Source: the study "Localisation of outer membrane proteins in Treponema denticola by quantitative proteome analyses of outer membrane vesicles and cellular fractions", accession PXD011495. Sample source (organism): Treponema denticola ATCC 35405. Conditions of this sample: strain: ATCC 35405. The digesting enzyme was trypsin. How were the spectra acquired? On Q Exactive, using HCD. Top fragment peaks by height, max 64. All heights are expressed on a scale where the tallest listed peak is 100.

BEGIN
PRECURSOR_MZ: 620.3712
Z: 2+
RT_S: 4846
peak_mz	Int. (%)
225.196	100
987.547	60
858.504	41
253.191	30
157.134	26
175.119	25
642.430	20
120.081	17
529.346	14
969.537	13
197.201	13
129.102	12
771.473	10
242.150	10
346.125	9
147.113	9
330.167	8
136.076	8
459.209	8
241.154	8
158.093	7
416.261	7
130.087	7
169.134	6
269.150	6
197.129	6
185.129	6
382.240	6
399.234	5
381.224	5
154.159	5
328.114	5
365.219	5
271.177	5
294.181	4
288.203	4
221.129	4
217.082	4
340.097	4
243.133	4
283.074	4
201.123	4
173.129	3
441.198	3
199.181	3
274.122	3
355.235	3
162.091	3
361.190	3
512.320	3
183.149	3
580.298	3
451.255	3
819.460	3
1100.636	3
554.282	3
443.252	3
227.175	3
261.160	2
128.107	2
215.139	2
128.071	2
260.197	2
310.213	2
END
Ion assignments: y1 +R 175.119 | y2 +L 288.203 | y3 +Q 416.261 | y4 +I 529.346 | y5 +I 642.430 | y6 +E 771.473 | y7 +S 858.504 | y8 +E 987.547 | y9 +L 1100.636 | b2 +[Delta:H(2)C(2)]-IL 253.191 | y1-17 158.093 | y2-17 271.177 | y3-17 399.234 | y4-17 512.320 | y8-18 969.537 | b4-18 451.255 | b5-18 580.298 | a2 225.196 | internal-II-28 199.181 | internal-LE-28 215.139 | internal-ES 217.082 | internal-II 227.175 | internal-IQ 242.150 | internal-LE 243.133 | internal-ESE-18 328.114 | internal-LES 330.167 | internal-ESE 346.125 | internal-IIQ 355.235 | internal-SEII 443.252 | internal-LESE 459.209
Top hit: [Delta:H(2)C(2)]-ILESEIIQLR, fairly high, 85%
Theoretical neutral mass: 1238.7234 Da
Mass error: +3.6 ppm
Backbone bonds with an ion: 9 of 9
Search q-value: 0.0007
Species: Treponema denticola
Stretches of unproven order: none